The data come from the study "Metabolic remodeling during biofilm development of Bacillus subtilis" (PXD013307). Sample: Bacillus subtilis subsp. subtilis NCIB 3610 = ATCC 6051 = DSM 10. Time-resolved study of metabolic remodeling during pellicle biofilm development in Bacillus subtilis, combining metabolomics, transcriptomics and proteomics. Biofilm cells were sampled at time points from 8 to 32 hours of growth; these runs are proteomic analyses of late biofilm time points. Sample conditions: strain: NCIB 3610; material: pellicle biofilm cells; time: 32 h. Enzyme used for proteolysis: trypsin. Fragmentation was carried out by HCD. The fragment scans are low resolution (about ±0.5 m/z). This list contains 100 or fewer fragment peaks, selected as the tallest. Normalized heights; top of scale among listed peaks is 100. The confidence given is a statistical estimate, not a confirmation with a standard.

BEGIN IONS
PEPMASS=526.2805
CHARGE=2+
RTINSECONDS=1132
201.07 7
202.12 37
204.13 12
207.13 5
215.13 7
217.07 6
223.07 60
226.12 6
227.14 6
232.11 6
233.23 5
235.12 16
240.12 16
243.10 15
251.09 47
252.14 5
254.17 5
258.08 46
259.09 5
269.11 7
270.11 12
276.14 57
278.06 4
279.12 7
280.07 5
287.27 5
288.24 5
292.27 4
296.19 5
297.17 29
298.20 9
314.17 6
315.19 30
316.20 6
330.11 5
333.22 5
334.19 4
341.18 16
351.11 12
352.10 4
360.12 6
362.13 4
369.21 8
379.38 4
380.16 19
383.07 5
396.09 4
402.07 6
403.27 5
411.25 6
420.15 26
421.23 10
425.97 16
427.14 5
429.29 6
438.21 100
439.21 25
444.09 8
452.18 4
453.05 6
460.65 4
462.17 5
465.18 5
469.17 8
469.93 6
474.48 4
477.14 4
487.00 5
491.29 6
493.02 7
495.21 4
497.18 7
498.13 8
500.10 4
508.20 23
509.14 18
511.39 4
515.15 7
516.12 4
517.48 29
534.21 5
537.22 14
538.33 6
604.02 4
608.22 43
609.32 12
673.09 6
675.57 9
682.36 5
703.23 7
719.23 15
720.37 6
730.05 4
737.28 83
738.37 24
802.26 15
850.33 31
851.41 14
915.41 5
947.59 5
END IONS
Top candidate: NSIEAVPHGK
How sure: 99%
Chemical formula: C45H74N14O15
Monoisotopic mass: 1050.5458 Da
Precursor error: +0.6 ppm
Taxon: Bacillus subtilis
Measured neutral mass: 1050.546 Da
Residues the ladder does not order: N1-S2, G9-K10
Annotation: 204.13 (y2), 341.18 (y3), 438.21 (y4), 537.22 (y5), 608.22 (y6), 737.28 (y7), 369.21 (y7^2), 850.33 (y8), 202.12 (b2), 315.19 (b3), 444.09 (b4), 515.15 (b5), 420.15 (y4-18), 297.17 (b3-18), 497.18 (b5-18), 498.13 (b5-17), 425.97 (y8^2 or b4-18), 517.48 (p-18^2), 421.23 (y4-18 13C), 439.21 (y4 13C), 538.33 (y5 13C), 609.32 (y6 13C), 738.37 (y7 13C), 851.41 (y8 13C)